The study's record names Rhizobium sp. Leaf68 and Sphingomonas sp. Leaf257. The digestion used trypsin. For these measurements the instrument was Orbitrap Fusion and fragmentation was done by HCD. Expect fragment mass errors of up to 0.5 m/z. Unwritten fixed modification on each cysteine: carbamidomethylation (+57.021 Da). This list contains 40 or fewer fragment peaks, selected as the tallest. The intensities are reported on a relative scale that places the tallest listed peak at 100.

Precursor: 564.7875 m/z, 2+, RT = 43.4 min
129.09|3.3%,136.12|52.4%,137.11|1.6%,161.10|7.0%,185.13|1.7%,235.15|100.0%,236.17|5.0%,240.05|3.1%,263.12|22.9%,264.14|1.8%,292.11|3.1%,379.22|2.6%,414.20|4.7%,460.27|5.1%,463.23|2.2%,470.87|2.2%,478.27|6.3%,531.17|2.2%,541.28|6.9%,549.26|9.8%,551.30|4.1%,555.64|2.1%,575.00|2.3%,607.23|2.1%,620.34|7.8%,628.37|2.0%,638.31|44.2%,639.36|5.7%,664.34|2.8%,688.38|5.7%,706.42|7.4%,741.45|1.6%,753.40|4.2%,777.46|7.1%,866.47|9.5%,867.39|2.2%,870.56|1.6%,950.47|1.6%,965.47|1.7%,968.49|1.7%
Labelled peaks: y2 161.10 | a2 235.15 | b2 263.12 | a4 463.23 | y6 541.28 | y7-H2O 620.34 | y7 638.31 | y7 M+1 639.36 | y8 753.40 | y9 866.47 | y9 M+1 867.39 | b9-H2O 950.47 | y10 965.47 | b9 968.49
Suggested sequence: YVIDPHGSVAA
Match probability: 99%
Not ruled out: nothing close
Modifications: none | Calculated mass: 1127.5611 Da | Share of listed intensity explained: 60% | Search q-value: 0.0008 | Observed mass: 1127.560 Da